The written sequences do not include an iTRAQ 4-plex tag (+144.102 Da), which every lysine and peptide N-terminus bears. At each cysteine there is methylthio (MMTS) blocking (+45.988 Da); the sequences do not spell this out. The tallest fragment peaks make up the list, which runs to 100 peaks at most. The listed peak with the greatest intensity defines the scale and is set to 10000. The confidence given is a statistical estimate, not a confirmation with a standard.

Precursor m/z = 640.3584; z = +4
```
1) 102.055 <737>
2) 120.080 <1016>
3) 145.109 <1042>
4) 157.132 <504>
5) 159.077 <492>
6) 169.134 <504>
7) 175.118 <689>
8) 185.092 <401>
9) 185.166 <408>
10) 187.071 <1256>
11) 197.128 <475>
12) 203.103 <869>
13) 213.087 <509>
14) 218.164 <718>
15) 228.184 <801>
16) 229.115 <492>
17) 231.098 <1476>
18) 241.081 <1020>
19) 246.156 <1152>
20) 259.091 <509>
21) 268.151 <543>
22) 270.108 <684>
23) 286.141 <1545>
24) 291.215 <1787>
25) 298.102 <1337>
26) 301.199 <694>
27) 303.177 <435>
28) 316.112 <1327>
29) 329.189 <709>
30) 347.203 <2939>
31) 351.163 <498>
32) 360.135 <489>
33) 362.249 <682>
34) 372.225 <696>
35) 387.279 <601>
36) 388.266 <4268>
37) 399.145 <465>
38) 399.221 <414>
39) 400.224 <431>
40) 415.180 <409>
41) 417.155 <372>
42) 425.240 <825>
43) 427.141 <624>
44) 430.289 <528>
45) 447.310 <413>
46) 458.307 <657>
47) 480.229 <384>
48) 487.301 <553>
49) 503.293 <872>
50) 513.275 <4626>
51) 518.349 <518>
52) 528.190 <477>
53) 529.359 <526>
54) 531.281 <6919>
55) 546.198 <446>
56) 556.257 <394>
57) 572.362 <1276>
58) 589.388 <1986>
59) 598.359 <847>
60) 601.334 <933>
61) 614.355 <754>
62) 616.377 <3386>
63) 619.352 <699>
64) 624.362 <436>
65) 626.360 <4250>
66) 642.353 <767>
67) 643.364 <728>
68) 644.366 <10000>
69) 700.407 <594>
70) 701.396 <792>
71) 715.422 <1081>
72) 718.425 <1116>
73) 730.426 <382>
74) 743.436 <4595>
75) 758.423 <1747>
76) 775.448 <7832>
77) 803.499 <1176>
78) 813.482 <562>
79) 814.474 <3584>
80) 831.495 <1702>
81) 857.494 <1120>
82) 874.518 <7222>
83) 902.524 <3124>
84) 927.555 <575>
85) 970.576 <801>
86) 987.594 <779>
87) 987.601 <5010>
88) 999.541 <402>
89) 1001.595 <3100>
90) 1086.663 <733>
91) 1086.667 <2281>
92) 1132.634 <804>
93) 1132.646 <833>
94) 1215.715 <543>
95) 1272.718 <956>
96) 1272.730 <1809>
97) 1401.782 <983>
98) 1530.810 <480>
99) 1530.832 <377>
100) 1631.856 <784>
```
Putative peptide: TTPSIVAITEEGEVLVGEAAKR
Chance of being right: 99%
Mods: only the fixed ones; Molecular formula: C106[13C]6H192N28[15N]2O37; Bond coverage: 20 of 21; From protein: Chaperone protein DnaK (dnaK, B5ENA3); Neutral mass: 2557.404 Da; Order taken from the database: P3-S4
Annotated peaks: 175.12: y1 | 447.31: y2 | 518.35: y3 | 589.39: y4 | 718.43: y5 | 775.45: y6 | 874.52: y7 | 987.60: y8 | 1086.67: y9 | 1215.72: y10 | 1272.73: y11 | 1401.78: y12 | 701.40: y12^2 | 1530.83: y13 | 1631.86: y14 | 246.16: b1 | 347.20: b2 | 531.28: b4 | 644.37: b5 | 743.44: b6 | 814.47: b7 | 927.56: b8 | 430.29: y2-NH3 | 572.36: y4-NH3 | 700.41: y5-H2O | 758.42: y6-NH3 | 857.49: y7-NH3 | 970.58: y8-NH3 | 329.19: b2-H2O | 513.28: b4-H2O | 626.36: b5-H2O | 218.16: a1 | 503.29: a4 | 616.38: a5 | 159.08: int(EG-CO) | 185.09: int(PS) | 187.07: int(EG) | 203.10: int(TE-CO) | 213.09: int(TE-H2O) | 229.12: int(EV) | 231.10: int(TE) | 241.08: int(EE-H2O) | 259.09: int(EE) | 298.10: int(EEG-H2O) | 316.11: int(EEG) | 360.14: int(TEE) | 399.22: int(TPSI) | 415.18: int(EGEV) | 102.06: immonium E | 145.11: tag ion

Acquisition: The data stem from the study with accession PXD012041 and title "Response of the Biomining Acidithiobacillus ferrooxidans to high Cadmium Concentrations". Species: Acidithiobacillus ferrooxidans ATCC 53993. The sample: strain: ATCC 53993; material: cells; itraq mix: control (114), adapted to 100 mM CdSO4 (115), 60 min shock in 75 mM CdSO4 (116). Proteolysis: trypsin. MS/MS acquired on TripleTOF 5600.